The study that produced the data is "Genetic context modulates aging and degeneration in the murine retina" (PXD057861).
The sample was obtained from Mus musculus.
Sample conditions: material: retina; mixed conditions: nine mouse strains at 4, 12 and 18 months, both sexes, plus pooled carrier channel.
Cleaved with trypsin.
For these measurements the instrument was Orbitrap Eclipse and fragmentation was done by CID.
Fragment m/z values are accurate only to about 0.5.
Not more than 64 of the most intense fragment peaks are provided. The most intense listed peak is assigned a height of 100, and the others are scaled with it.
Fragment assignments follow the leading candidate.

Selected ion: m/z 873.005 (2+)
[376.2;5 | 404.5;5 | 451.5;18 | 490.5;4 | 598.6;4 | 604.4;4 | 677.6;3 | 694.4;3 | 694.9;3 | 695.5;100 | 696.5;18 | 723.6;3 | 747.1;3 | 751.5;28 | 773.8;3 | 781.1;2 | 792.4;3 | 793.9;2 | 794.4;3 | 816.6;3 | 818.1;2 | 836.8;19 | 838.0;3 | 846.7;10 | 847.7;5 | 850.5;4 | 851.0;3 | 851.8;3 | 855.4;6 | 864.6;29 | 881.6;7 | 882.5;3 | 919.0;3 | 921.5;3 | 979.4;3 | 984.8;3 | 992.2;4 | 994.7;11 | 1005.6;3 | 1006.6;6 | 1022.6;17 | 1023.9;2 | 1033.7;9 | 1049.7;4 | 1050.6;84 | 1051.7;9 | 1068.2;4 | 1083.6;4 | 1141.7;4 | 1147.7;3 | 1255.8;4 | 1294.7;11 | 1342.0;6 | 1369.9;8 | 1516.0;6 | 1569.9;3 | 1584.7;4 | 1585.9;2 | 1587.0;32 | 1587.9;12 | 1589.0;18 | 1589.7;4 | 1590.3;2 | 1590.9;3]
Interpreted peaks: 451.5 (y1 +K[+304.2071]), 598.6 (y2 +F), 695.5 (y3 +P), 881.6 (y4 +W), 994.7 (y5 +L), 1141.7 (y6 +F), 1255.8 (y7 +N), 1369.9 (y8 +N), 376.2 (b1 +[+304.2071]-A), 490.5 (b2 +N), 604.4 (b3 +N), 751.5 (b4 +F), 1050.6 (b6 +LW), 1147.7 (b7 +P), 1294.7 (b8 +F), 677.6 (y3-H2O), 1033.7 (b6-NH3), 1022.6 (a6), 696.5 (y3 isotope), 882.5 (y4 isotope), 1051.7 (b6 isotope)
Sequence: [+304.2071]-ANNFLWPFK[+304.2071] (99%)
Elemental formula: C73[13C]14H127N15[15N]4O18 | Calculated mass: 1743.9958 Da | Share of listed intensity explained: 58% | Taxon: Mus musculus | Neutral mass: 1743.995 Da | Peptide ends: one end was not made by the enzyme | Residues whose order the peaks leave open: none